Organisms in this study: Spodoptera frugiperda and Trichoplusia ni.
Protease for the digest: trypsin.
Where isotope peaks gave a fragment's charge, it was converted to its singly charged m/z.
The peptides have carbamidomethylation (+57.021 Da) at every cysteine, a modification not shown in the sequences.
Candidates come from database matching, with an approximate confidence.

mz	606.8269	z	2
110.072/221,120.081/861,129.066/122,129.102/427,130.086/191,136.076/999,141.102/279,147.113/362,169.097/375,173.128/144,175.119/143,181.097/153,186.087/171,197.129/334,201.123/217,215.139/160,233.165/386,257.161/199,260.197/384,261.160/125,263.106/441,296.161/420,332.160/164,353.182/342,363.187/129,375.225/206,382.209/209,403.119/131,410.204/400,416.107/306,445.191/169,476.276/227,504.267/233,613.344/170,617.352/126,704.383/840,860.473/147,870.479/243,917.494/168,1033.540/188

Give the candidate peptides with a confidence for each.
(-17.03)-QIAGGVSIEDLK (confidence 99%)

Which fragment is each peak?
147.113 = y1; 260.197 = y2; 375.225 = y3; 504.267 = y4; 617.352 = y5; 704.383 = y6; 860.473 = y8; 917.494 = y9; 296.161 = b3; 353.182 = b4; 410.204 = b5; 129.102 = y1-H2O; 130.086 = y1-NH3; 197.129 = a2; 382.209 = a5; 186.087 = internal-AGG; 445.191 = internal-SIED

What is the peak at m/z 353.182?
The m/z 353.182 peak is b4, meaning the first 4 residues (QIAG), charge 1+.

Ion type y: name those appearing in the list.
y1, y2, y3, y4, y5, y6, y8 and y9.

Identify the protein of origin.
46 kDa FK506-binding nuclear protein (FKBP46, Q26486, Spodoptera frugiperda), residues 303 to 314 (other genes whose proteins hold it: 2).

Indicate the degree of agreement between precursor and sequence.
Calc. m/z 606.8272, error -0.4 ppm.